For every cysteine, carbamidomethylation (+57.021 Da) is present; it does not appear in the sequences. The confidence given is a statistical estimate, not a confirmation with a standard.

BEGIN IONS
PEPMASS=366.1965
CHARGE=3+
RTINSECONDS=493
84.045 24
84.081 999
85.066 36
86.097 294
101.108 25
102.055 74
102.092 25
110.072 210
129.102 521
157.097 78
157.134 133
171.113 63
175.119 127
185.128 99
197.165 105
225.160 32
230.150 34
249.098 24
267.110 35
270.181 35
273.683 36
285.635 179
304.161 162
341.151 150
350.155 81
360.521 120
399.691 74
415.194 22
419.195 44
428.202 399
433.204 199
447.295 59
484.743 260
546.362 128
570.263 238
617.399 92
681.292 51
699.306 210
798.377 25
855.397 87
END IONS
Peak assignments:
175.12  y1
304.16  y2
433.20  y3
570.26  y4
285.64  y4++
699.31  y5
350.16  y5++
798.38  y6
399.69  y6++
855.40  y7
428.20  y7++
484.74  y8++
415.19  y3-H2O
681.29  y5-H2O
341.15  y5-H2O++
419.20  y7-H2O++
225.16  b2-NH3
101.11  a1
360.52  parent-NH3+++
129.10  internal GV-CO
157.10  internal GV
171.11  internal LG
249.10  internal EH-H2O
267.11  internal EH
270.18  internal LGV
84.05  immonium E-H2O
84.08  immonium K-NH3
86.10  immonium L/I
102.06  immonium E
110.07  immonium H
Rank 1: KLGVEHEER
Estimated confidence: 0.99
PTMs: none
Calculated mass: 1095.5673 Da
Precursor mass error: +0.4 ppm
Matched intensity: 87%
Cleavages seen: 8 of 8
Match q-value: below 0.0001
From protein: Thioredoxin reductase (trxB, Q0RAP6)
Location: 115-123
Taxon: Frankia alni
Observed mass: 1095.568 Da

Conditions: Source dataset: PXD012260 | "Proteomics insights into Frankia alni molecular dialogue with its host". The sample was sourced from Frankia alni ACN14a. The sample: strain: ACN14a. The digesting enzyme was trypsin. Mass spectrometer used: Q Exactive.